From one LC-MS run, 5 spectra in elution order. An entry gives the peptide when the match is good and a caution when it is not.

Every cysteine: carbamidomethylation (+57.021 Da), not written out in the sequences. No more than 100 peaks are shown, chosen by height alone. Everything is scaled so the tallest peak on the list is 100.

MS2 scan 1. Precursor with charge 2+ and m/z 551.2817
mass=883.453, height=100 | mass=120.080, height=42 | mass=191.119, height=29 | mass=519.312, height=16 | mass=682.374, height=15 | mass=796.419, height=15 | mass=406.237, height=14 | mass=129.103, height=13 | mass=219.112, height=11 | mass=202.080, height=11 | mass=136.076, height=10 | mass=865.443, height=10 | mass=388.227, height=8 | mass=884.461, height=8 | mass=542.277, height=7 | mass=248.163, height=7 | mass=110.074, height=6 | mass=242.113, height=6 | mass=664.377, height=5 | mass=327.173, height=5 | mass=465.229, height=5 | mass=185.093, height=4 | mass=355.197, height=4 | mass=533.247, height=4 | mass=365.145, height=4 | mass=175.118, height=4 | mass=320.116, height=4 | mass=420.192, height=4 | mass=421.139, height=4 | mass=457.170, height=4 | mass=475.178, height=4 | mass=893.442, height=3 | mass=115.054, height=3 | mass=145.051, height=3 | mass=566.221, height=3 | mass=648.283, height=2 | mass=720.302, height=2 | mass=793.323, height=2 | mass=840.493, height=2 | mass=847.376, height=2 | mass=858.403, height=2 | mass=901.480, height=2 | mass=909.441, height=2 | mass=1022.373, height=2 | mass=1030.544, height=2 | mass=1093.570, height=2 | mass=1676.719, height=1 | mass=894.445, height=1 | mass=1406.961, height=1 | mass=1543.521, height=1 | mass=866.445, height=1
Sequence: AFSNYLGTTK
Match probability: 0.99
PTMs: none
Error: -1.2 ppm
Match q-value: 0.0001
Labelled peaks:
120.080,immonium F
129.103,y1-18
136.076,immonium Y
191.119,a2
219.112,b2
248.163,y2
365.145,int(SNY)
406.237,y4
420.192,b4
519.312,y5
542.277,p-18^2
566.221,b5-17
664.377,y6-18
682.374,y6
796.419,y7
865.443,y8-18
866.445,y8-18 isotope
883.453,y8
884.461,y8 isotope

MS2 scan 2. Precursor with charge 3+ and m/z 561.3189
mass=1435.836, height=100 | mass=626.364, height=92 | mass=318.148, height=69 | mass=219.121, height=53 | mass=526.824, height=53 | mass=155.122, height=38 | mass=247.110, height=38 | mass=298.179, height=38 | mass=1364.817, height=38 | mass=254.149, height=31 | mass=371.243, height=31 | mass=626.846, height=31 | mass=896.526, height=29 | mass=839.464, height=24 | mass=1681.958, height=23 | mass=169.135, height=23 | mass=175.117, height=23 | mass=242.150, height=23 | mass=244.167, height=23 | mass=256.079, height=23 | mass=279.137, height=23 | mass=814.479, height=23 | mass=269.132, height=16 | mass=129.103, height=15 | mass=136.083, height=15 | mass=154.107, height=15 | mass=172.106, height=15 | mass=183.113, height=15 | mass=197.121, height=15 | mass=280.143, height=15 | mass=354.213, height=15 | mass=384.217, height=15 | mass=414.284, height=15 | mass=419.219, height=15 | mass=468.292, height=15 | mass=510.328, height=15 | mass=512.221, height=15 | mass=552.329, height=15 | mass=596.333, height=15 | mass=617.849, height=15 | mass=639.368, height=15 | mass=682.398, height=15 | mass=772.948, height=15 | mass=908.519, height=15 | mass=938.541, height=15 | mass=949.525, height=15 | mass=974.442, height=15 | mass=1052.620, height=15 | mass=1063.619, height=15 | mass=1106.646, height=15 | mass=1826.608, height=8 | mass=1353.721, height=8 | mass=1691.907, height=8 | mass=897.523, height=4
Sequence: M[+15.9949]VALQAPVTVERPVR
Match probability: 0.90
PTMs: oxidation on M1
Error: +0.2 ppm
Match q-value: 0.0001
Labelled peaks:
175.117,y1
183.113,b2-64
242.150,int(LQ)
247.110,b2
254.149,b3-64
318.148,b3
354.213,y3-17
371.243,y3
526.824,y9^2
617.849,y11-17^2
626.364,y11^2
639.368,y5-17
839.464,y7-17
938.541,y8-17
1052.620,y9
1106.646,y10-17
1364.817,y12
1435.836,y13

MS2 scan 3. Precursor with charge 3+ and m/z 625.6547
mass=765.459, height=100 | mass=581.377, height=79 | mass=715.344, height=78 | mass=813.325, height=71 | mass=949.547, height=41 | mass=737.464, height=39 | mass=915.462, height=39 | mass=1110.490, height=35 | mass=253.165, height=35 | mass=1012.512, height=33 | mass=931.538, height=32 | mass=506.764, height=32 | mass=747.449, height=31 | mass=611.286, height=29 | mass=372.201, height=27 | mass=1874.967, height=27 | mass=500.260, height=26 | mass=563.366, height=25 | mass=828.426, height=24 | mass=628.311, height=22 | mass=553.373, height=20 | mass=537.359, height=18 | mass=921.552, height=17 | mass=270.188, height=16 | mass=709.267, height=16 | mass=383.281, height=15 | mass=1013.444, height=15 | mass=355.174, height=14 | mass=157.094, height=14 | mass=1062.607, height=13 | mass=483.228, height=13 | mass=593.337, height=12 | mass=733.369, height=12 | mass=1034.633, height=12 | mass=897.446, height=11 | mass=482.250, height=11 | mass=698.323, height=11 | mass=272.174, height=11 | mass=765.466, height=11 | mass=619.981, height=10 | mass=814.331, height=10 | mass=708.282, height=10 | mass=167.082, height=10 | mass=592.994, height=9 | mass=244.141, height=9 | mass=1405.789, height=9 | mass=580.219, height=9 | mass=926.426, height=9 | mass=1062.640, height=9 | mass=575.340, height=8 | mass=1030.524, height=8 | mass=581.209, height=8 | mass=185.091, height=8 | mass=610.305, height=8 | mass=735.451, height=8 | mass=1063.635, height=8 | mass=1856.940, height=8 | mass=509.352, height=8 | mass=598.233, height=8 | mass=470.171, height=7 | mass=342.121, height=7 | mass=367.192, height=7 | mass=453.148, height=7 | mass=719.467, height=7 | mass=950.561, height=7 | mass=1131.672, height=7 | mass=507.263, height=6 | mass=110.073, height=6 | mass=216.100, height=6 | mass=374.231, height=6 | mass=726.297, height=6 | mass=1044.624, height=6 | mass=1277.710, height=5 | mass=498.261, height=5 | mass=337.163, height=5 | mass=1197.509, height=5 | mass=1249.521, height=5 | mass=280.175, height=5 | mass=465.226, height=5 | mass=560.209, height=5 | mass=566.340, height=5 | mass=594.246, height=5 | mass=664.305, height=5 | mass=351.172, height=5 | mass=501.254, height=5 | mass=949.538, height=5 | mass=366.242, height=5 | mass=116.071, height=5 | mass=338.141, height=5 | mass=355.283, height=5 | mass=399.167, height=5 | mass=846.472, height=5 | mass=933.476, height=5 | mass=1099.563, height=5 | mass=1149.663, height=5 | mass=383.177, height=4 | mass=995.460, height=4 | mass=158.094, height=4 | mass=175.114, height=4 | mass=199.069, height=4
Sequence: LRLPTPSPSLSQQQS[+79.9663]R
Match probability: 0.99
PTMs: phosphorylation on S15
Error: +0.6 ppm
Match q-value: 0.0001
Labelled peaks:
158.094,y1-17
167.082,int(PS-18)
185.091,int(PS)
216.100,int(SQ)
244.141,y2-98
253.165,b2-17
270.188,b2
342.121,y2
355.283,a3
372.201,y3-98
374.231,b7-18^2
383.281,b3
453.148,y3-17
470.171,y3
500.260,y4-98
506.764,y9-98^2
507.263,y9-98^2 isotope
563.366,b5-18
566.340,b11-18^2
575.340,b11^2
580.219,y4-18
581.209,y4-17
581.377,b5
592.994,p-98^3
598.233,y4
619.981,p-17^3
628.311,y5-98
698.323,y12^2
708.282,y5-18
709.267,y5-17
715.344,y6-98
726.297,y5
737.464,a7
747.449,b7-18
765.459,b7
813.325,y6
814.331,y6 isotope
828.426,y7-98
915.462,y8-98
921.552,a9
926.426,y7
931.538,b9-18
949.547,b9
1012.512,y9-98
1013.444,y8
1034.633,a10
1044.624,b10-18
1062.640,b10
1063.635,b10 isotope
1099.563,y10-98
1110.490,y9
1131.672,b11-18
1149.663,b11
1197.509,y10
1277.710,b12
1405.789,b13

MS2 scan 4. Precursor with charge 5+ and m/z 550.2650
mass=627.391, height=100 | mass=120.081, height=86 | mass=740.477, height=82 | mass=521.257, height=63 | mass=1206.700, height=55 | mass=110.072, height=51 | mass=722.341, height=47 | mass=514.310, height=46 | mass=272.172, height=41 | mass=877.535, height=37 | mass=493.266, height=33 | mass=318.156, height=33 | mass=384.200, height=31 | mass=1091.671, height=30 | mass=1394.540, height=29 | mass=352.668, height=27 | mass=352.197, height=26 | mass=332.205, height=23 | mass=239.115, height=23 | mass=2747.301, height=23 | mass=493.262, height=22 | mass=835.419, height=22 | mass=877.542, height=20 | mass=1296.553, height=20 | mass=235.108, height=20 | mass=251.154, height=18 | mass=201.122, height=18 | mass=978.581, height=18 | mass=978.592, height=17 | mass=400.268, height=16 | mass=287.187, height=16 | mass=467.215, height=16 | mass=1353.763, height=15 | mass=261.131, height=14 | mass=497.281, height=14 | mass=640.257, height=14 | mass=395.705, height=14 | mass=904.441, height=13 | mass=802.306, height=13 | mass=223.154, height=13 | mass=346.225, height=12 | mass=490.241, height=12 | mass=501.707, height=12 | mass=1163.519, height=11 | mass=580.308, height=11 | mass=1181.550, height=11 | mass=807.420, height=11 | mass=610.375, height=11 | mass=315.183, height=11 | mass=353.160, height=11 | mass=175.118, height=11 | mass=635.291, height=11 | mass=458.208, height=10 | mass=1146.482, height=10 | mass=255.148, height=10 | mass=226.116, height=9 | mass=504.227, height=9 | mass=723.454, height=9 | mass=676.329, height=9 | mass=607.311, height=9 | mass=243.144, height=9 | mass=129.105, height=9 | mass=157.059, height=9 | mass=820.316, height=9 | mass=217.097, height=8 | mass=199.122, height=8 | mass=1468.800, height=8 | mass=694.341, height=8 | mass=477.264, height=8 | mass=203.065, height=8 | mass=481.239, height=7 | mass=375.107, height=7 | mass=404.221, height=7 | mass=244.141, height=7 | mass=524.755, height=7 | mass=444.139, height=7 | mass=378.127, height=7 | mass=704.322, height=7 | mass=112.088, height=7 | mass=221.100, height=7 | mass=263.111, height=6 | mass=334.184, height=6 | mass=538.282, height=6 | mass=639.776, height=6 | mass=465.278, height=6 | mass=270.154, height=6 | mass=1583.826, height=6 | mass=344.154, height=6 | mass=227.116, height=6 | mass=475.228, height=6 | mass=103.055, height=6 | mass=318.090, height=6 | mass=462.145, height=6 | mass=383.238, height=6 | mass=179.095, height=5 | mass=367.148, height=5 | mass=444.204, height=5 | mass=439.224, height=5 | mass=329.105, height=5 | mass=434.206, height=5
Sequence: RSAS[+79.9663]HNSLSGSDDFDLTHLLNKPR
Match probability: 0.98
PTMs: phosphorylation on S4
Error: +2.3 ppm
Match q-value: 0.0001
Labelled peaks:
110.072,immonium H
112.088,immonium R-17
120.081,immonium F
175.118,y1
201.122,int(SL)
203.065,int(SD)
227.116,b2-17
239.115,int(TH)
243.144,int(NK)
244.141,b2
255.148,y2-17
261.131,b5-98^2
272.172,y2
287.187,a3
315.183,b3
318.156,b6-98^2
352.197,int(LTH)
367.148,b6^2
378.127,int(DDF)
383.238,y3-17
384.200,b4-98
400.268,y3
490.241,b10-98^2
497.281,y4-17
501.707,b9-18^2
514.310,y4
521.257,b5-98
610.375,y5-17
627.391,y5
635.291,b6-98
640.257,b12^2
722.341,b7-98
723.454,y6-17
740.477,y6
802.306,b7-18
820.316,b7
835.419,b8-98
877.535,y7
978.581,y8
1091.671,y9
1146.482,b11-18
1181.550,b12-98
1206.700,y10
1296.553,b13-98
1353.763,y11
1394.540,b13
1468.800,y12
1583.826,y13
2747.301,p

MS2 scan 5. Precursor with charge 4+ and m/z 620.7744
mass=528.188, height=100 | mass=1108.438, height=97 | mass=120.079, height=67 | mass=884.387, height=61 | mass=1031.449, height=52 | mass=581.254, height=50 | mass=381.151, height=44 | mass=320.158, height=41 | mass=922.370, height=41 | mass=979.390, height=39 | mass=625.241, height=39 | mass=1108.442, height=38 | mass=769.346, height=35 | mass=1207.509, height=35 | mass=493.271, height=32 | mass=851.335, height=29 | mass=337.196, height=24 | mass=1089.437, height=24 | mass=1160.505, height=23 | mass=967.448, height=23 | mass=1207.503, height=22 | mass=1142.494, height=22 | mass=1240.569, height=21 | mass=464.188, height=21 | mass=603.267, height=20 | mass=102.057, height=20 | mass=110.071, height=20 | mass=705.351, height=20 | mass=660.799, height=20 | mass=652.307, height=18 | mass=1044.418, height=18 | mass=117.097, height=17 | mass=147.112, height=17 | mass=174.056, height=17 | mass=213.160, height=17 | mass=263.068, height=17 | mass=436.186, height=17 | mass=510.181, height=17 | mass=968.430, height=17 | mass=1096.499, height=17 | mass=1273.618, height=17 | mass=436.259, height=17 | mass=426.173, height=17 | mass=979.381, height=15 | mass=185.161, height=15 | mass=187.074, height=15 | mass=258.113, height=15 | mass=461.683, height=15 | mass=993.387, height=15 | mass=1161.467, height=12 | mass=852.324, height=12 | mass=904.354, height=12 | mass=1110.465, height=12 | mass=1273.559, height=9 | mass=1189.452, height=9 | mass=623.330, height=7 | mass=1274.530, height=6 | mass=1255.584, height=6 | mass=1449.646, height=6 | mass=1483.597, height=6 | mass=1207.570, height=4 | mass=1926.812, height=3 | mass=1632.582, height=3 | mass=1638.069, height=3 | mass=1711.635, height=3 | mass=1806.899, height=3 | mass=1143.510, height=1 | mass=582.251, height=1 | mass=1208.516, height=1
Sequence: TNYEVSDPDSVLEGDLDGFIS[+79.9663]K
Match probability: 0.60
Labelled peaks:
120.079,immonium F
147.112,y1
1031.449,y9
1108.442,b10
1142.494,y10-18
1160.505,y10
1207.509,b11
1208.516,b11 isotope
1255.584,y11-18
1273.559,y11
1449.646,b13

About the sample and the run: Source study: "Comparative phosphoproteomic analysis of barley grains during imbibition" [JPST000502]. Experimental condition: organism: Hordeum vulgare; strain: Golden Promise; material: embryo; extract: phosphopeptide enrichment (HAMMOC, titania). Proteins were cut into peptides with trypsin. The spectra were recorded on TripleTOF 5600.